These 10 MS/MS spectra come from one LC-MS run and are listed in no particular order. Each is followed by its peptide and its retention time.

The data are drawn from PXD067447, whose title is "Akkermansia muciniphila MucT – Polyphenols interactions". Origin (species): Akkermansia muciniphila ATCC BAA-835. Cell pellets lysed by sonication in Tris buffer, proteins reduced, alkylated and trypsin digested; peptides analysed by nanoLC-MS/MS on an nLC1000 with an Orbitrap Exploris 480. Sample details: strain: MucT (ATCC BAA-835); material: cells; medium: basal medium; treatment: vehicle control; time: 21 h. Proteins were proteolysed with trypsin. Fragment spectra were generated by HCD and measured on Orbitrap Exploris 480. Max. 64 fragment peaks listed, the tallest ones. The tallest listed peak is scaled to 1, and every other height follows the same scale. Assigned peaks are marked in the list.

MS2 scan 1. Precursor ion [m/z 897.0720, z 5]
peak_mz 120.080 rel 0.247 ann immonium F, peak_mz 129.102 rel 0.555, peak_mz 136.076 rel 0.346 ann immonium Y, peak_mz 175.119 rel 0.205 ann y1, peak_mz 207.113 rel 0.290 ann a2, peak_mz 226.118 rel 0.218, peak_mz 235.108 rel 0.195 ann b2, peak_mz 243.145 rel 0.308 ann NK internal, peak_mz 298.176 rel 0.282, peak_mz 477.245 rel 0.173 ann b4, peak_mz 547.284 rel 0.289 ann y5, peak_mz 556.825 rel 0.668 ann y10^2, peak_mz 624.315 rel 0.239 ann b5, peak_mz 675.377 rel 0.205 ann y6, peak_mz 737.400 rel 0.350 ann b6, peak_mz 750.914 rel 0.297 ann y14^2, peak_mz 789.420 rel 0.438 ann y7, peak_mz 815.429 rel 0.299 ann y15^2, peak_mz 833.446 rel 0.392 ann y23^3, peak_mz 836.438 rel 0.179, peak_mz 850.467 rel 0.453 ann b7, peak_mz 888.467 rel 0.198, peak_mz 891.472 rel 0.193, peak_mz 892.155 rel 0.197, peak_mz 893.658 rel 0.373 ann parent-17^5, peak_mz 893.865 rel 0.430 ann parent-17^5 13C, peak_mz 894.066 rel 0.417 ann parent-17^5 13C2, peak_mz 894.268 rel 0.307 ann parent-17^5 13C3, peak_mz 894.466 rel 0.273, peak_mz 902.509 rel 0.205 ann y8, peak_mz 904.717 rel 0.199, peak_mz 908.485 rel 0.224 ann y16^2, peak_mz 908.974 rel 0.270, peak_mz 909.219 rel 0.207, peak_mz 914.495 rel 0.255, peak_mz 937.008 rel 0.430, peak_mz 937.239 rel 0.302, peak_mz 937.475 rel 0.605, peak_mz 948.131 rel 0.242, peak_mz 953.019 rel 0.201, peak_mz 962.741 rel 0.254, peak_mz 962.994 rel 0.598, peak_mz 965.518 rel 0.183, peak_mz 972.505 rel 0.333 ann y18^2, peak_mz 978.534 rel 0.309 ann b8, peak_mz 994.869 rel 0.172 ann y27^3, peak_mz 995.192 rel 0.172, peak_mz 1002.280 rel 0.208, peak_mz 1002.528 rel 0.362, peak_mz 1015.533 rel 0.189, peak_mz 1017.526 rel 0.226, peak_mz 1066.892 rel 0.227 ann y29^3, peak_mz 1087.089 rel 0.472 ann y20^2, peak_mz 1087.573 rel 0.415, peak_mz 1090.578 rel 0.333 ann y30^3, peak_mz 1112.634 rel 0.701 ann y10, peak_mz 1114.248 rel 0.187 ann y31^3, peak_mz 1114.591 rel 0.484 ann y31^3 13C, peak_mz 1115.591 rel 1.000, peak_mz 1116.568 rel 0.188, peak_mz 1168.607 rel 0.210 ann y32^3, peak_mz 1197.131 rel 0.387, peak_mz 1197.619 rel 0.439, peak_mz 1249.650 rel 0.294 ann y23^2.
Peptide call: SFNKFLLQYAASEELNKPDITKAGWEGSLMPLINKETAAR
Estimated probability: 0.99
RT (min): 41.8

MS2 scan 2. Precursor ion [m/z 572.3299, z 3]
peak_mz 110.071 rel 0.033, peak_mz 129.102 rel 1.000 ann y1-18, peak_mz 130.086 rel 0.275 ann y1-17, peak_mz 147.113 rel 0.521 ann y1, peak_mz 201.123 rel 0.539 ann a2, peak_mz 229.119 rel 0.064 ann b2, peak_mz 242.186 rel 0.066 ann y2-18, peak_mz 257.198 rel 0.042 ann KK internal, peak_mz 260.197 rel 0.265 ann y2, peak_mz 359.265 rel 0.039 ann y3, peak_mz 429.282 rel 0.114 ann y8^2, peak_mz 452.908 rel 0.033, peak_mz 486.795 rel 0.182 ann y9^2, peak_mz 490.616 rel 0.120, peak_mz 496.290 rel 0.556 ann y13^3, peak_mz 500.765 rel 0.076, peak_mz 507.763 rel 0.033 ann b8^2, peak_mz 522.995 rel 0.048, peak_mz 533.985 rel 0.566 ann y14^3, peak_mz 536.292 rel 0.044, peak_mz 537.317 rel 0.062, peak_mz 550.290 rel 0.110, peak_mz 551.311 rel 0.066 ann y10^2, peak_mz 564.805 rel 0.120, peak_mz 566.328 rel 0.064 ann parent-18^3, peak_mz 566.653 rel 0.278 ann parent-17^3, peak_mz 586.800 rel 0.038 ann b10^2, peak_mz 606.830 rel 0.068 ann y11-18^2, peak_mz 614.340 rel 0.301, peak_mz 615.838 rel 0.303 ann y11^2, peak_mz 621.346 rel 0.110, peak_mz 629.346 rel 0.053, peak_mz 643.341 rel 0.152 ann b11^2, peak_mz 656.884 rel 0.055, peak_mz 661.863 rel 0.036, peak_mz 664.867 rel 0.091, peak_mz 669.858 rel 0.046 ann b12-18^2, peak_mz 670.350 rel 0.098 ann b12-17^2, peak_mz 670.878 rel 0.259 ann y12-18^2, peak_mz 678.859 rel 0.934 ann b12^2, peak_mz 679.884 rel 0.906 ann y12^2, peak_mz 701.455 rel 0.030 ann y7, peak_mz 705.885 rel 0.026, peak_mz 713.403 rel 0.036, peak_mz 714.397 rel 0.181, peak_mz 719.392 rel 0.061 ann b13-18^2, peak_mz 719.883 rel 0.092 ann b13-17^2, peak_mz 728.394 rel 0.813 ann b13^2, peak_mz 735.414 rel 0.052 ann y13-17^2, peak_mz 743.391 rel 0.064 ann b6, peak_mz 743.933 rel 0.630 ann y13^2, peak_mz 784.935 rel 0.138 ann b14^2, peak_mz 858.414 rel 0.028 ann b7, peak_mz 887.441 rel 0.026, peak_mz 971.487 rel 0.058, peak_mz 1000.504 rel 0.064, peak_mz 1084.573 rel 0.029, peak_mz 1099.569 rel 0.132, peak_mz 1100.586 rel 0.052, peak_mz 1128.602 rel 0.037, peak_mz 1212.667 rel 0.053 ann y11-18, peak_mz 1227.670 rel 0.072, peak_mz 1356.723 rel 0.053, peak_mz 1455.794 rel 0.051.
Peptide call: DIKKEEDRASLAVIK
Estimated probability: 0.99
RT (min): 16.5

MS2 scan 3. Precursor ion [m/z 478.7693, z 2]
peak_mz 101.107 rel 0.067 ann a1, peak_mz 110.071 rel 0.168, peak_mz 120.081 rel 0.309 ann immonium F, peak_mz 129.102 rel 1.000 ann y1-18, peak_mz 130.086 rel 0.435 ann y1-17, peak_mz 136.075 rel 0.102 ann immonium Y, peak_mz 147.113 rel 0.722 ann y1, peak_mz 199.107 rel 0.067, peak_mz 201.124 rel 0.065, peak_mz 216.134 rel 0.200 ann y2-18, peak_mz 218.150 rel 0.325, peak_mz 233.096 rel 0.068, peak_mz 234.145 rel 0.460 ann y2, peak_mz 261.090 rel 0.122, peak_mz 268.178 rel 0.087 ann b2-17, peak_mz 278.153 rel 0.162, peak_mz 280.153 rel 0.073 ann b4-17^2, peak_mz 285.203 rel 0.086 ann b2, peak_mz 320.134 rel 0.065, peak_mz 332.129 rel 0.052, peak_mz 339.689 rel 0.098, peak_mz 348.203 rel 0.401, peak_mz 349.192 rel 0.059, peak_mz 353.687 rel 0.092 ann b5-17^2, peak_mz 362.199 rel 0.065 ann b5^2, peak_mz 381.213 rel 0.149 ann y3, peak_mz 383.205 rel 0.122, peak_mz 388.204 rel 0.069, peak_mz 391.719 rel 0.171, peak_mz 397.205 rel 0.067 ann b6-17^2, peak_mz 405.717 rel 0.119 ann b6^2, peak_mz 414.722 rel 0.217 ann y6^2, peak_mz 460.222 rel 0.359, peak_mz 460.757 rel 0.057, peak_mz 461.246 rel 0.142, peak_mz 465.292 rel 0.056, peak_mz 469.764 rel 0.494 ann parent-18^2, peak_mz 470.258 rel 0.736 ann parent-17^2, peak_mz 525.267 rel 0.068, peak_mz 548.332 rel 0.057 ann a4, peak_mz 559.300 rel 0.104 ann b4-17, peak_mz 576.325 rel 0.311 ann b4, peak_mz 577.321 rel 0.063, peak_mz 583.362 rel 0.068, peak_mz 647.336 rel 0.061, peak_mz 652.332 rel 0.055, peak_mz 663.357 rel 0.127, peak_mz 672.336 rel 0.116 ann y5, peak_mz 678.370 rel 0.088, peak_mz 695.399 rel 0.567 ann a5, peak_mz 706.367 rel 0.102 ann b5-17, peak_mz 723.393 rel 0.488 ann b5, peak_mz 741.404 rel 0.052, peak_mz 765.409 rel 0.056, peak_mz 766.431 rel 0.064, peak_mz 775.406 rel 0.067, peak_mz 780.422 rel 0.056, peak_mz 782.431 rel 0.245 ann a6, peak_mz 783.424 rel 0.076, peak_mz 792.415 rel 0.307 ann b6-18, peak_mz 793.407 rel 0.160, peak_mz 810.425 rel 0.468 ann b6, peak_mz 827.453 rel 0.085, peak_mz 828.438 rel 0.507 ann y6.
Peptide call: KRYQFSK
Estimated probability: 0.99
RT (min): 8.1

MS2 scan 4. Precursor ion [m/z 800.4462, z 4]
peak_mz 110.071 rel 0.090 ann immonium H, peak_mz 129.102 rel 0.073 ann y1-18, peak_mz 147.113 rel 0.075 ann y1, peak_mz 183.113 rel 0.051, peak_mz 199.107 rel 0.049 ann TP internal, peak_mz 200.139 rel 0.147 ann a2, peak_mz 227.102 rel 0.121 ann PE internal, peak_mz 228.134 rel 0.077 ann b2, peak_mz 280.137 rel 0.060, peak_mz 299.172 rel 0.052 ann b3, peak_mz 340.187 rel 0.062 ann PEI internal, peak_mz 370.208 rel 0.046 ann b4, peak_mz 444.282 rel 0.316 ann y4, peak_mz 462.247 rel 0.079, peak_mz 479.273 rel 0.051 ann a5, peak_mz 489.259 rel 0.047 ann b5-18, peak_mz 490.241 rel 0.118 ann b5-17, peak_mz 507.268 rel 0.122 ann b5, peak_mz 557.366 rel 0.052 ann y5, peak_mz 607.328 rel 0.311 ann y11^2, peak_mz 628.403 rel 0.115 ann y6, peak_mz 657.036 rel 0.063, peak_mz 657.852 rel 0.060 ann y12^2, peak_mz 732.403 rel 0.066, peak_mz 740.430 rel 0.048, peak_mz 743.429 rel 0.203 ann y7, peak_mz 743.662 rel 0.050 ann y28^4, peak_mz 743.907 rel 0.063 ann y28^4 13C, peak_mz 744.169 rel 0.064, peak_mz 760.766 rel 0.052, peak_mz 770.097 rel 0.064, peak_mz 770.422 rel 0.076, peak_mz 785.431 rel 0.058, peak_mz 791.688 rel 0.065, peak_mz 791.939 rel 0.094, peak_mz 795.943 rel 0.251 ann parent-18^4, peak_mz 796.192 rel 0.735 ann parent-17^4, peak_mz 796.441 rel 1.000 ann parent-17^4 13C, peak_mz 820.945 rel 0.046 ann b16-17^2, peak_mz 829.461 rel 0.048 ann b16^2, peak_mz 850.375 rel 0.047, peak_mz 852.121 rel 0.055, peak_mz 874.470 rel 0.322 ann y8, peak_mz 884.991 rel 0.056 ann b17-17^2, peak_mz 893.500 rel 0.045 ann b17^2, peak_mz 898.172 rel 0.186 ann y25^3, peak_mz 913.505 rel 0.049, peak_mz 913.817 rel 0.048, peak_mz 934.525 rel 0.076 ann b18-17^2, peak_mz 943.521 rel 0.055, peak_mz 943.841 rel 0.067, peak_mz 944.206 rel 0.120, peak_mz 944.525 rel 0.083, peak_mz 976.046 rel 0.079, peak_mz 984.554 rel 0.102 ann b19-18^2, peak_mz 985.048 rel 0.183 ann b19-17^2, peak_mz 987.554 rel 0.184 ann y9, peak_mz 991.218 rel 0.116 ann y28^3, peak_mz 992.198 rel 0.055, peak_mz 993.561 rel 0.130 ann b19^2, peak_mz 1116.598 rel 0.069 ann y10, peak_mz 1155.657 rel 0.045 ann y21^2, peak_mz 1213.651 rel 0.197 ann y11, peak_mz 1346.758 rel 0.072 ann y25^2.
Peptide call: QVAAHPDAVALIVRSEKVTPEIMDALPSLK
Estimated probability: 0.99
RT (min): 40.4

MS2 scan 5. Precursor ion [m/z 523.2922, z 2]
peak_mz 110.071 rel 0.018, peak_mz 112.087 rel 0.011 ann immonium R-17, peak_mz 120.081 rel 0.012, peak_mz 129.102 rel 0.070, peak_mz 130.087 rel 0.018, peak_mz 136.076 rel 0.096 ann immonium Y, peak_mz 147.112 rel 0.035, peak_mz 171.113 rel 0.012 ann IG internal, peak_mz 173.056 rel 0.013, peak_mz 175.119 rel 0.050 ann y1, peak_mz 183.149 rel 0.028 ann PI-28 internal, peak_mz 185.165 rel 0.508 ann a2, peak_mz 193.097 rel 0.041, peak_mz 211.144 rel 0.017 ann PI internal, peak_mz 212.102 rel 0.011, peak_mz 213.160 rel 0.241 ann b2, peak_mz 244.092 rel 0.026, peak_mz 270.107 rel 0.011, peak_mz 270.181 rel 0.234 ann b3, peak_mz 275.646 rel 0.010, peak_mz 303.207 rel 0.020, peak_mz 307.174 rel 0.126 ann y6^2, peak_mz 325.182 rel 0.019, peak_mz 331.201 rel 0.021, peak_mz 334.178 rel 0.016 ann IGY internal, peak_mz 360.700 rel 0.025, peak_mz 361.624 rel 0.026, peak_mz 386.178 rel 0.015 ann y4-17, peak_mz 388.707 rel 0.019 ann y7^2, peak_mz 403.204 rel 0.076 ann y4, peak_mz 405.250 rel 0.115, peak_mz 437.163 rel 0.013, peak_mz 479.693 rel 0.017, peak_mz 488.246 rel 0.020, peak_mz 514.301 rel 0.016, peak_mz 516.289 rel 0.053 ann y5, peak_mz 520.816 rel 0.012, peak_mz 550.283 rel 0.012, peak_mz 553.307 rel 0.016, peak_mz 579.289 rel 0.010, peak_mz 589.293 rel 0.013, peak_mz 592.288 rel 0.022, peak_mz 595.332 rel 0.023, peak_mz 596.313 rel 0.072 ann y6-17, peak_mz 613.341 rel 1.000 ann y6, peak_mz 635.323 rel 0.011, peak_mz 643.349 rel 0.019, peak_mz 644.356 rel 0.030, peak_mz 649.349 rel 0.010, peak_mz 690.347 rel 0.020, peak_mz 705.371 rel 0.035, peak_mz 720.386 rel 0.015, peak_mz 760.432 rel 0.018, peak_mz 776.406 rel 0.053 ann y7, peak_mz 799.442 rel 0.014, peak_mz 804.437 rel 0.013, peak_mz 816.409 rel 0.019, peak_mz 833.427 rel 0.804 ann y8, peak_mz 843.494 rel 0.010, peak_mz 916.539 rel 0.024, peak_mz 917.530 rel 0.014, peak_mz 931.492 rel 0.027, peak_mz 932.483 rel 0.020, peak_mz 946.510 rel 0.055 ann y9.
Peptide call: VIGYPIGGNR
Estimated probability: 0.99
Likely co-fragmented peptide: DGAVLINCSR [z=2] - 173.056 [b2], 244.092 [b3], 592.288 [y5], 705.371 [y6], 804.437 [y7]
RT (min): 21.8

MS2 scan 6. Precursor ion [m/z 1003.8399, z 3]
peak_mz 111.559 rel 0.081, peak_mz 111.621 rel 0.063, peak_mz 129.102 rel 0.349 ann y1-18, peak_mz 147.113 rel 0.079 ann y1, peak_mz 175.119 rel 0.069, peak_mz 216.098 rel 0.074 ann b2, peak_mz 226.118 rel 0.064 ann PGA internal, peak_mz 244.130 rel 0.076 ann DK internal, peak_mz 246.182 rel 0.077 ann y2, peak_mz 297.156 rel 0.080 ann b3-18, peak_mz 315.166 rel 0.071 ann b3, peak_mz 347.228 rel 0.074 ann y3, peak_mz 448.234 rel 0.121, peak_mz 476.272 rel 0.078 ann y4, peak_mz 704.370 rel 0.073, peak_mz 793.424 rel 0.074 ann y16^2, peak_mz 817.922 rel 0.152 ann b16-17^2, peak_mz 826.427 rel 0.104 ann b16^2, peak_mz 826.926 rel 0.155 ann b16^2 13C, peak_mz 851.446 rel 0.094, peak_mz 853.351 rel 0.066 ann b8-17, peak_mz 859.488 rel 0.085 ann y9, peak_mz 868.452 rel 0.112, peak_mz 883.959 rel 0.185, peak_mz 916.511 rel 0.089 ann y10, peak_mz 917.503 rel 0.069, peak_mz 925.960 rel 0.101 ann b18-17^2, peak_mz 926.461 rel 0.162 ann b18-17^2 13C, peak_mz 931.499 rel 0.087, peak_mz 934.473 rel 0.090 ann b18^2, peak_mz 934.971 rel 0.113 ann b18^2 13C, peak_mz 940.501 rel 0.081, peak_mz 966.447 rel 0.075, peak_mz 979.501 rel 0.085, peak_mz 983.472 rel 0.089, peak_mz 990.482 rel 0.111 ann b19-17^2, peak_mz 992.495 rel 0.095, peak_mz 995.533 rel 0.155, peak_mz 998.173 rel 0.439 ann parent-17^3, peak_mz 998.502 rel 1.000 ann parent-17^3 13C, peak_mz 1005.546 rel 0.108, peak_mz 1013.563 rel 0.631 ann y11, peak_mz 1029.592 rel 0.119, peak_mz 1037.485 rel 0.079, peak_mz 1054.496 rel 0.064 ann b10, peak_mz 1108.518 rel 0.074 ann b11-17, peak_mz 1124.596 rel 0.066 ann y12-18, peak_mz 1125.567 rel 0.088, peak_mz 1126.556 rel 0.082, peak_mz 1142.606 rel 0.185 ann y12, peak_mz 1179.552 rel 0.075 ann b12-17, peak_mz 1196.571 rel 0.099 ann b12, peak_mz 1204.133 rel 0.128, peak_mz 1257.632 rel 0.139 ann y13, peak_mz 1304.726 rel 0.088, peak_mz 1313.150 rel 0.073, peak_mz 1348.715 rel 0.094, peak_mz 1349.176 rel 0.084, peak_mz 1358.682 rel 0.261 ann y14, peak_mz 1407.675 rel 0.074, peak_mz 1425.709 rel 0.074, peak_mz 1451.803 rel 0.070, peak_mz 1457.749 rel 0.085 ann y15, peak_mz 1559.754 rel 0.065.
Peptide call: QSVASMHEIAAALDKVTDEPGAAAAVETVK
Estimated probability: 0.90
Likely co-fragmented peptide: KIWEFFQGIEKEGGIVK [z=2] - 851.446 [b6], 979.501 [b7], 1029.592 [y10], 1304.726 [y12]
RT (min): 37.0

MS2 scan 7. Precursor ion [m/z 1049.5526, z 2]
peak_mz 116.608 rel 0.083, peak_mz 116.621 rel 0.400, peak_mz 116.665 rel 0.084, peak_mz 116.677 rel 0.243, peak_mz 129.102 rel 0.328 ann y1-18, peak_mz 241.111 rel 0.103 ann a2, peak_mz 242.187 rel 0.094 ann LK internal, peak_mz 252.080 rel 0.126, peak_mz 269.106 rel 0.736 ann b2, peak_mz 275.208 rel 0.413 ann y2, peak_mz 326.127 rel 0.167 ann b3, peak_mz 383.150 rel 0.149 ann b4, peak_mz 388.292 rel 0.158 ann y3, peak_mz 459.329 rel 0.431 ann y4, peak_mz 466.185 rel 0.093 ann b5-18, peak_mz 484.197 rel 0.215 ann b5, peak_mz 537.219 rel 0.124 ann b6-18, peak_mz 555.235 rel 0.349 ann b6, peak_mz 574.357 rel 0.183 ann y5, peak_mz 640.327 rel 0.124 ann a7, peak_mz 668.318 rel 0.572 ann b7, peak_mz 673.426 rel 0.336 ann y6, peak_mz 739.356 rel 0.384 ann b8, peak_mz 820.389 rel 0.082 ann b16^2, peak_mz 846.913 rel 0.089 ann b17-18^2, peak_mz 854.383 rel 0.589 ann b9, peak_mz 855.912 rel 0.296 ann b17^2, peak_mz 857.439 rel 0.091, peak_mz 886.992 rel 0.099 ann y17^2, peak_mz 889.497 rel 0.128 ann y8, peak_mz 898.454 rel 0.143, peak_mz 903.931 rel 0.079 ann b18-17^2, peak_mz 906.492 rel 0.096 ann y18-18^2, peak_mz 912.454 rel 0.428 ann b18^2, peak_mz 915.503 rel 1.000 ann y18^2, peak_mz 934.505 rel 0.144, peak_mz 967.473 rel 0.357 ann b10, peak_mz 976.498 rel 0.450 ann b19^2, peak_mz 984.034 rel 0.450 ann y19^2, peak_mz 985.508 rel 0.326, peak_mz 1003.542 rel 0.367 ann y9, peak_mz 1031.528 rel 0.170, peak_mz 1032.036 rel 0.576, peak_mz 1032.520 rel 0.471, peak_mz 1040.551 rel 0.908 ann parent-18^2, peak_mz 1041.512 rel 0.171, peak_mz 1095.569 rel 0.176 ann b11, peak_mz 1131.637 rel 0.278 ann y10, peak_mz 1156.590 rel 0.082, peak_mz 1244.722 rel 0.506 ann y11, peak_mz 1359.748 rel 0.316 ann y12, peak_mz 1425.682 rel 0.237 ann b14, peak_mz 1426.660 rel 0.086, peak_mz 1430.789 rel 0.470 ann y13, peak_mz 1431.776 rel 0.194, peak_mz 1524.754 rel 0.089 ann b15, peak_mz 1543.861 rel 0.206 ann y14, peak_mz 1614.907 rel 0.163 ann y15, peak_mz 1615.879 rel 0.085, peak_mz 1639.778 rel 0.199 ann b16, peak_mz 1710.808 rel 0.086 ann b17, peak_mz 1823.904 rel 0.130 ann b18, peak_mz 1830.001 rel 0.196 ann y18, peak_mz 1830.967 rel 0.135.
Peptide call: MHGGTALADLKNTDVDALKK
Estimated probability: 0.99
RT (min): 21.7

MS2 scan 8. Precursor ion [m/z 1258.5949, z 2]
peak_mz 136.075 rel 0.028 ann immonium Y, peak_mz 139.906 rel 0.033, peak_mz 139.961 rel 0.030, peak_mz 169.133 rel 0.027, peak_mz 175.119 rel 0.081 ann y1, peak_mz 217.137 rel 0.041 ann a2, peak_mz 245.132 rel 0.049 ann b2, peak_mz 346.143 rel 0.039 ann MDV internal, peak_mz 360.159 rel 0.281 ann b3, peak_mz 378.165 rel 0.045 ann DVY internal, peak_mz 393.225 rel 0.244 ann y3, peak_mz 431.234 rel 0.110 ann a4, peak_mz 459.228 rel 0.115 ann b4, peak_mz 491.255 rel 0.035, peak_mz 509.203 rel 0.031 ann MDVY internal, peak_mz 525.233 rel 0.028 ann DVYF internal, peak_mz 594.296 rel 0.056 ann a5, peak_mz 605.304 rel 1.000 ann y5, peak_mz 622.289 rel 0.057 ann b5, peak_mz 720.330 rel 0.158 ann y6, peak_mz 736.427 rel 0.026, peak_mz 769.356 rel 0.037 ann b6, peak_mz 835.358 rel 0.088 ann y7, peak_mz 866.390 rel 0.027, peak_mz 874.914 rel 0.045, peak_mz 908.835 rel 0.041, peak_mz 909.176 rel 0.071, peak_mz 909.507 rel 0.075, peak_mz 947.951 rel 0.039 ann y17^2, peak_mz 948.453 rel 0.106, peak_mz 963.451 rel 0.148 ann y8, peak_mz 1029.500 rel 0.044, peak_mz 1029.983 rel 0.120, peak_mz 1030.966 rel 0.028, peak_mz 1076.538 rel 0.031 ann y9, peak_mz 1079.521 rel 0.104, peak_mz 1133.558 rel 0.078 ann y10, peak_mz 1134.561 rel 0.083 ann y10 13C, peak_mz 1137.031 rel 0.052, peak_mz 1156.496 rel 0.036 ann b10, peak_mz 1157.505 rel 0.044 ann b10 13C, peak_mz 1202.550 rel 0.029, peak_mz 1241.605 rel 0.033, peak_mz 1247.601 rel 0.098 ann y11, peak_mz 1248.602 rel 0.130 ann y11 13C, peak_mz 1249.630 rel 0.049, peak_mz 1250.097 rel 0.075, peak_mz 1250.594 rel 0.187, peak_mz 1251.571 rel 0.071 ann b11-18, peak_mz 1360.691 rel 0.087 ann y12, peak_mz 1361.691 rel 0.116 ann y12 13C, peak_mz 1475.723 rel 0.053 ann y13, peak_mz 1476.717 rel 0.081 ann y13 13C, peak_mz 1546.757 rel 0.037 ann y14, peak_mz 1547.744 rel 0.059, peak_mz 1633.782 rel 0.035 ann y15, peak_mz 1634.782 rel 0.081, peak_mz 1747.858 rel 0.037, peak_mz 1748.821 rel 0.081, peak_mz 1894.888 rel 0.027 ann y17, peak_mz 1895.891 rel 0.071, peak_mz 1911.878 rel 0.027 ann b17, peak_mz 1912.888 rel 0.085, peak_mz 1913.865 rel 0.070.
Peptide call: LMDVYFNSADINGIKDDPDFAR
Estimated probability: 0.99
RT (min): 36.3

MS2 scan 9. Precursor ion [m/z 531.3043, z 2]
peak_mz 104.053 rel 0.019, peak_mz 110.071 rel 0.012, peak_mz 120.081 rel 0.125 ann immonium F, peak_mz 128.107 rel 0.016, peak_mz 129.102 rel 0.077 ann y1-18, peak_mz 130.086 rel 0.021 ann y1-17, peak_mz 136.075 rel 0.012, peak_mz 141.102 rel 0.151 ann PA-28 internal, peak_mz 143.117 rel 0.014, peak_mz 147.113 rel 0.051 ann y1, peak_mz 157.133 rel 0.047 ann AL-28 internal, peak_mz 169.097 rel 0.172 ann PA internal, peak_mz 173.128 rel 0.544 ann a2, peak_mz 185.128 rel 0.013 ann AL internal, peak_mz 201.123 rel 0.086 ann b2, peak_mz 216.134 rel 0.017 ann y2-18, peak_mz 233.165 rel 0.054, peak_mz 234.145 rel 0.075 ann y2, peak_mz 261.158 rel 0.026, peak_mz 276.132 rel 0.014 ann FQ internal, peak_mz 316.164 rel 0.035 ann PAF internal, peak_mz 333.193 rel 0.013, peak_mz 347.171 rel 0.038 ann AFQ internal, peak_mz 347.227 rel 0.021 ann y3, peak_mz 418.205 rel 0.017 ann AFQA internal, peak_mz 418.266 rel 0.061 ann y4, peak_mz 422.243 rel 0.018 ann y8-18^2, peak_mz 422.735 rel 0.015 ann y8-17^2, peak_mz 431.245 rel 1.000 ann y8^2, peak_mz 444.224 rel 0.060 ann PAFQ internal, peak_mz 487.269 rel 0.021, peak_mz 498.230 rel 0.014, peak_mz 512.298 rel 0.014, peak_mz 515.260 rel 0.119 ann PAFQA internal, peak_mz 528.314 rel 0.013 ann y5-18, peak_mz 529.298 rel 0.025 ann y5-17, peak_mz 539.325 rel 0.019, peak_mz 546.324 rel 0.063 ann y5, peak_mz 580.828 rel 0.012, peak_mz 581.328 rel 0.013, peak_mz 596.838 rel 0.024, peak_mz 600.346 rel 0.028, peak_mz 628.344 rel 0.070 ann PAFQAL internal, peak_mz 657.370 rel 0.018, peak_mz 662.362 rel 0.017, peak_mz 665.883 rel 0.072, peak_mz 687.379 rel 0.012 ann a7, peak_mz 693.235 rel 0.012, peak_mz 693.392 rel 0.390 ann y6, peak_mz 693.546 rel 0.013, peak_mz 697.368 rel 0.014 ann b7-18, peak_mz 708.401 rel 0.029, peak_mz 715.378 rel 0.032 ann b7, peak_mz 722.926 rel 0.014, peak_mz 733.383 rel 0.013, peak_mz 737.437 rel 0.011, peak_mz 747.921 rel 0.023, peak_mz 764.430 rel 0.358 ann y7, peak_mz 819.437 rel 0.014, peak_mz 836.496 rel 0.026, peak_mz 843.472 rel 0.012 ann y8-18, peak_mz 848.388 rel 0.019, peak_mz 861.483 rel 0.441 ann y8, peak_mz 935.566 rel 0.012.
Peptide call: SIPAFQALSK
Estimated probability: 0.99
RT (min): 28.9

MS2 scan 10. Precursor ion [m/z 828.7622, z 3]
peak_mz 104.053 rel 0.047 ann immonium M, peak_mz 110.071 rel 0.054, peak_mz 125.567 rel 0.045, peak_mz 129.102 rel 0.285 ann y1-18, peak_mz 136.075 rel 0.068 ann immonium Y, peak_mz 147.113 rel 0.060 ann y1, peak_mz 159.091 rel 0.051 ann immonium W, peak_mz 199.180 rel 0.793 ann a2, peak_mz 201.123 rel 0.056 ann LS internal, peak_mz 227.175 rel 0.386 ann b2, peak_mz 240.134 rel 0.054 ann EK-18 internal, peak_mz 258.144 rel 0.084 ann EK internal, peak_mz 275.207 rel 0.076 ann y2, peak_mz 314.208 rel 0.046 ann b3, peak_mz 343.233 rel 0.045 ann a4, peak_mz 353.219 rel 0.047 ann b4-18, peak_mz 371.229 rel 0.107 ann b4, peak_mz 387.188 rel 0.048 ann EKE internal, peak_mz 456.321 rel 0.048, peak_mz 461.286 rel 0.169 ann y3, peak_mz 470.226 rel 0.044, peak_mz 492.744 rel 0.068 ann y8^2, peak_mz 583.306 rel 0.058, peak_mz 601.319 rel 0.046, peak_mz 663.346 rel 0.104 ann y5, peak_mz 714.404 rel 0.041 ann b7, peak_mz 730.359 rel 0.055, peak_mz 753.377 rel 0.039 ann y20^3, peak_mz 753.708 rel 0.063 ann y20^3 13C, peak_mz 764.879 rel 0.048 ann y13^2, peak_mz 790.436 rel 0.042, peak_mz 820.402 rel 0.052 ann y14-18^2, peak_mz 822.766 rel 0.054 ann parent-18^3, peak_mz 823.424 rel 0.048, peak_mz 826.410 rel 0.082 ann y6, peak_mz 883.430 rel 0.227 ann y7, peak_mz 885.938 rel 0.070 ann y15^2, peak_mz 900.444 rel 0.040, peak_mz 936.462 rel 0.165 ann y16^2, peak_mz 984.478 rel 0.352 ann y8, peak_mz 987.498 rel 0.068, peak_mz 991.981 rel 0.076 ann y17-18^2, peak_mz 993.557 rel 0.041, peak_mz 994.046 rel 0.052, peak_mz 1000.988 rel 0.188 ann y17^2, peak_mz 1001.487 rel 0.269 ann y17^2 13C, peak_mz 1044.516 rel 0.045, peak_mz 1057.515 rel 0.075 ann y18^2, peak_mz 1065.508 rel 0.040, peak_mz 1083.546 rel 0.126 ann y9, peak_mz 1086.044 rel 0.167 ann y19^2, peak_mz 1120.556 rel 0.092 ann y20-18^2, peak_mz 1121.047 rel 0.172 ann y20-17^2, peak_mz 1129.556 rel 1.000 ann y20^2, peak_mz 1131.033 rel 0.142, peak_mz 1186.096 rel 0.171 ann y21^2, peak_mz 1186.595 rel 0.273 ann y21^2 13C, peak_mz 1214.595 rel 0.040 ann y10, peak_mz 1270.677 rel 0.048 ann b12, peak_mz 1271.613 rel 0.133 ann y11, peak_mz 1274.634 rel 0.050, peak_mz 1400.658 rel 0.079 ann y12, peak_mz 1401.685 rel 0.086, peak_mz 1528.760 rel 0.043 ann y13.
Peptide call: ILSGLETLEKEGMVTGYSDWKK
Estimated probability: 0.99
RT (min): 35.3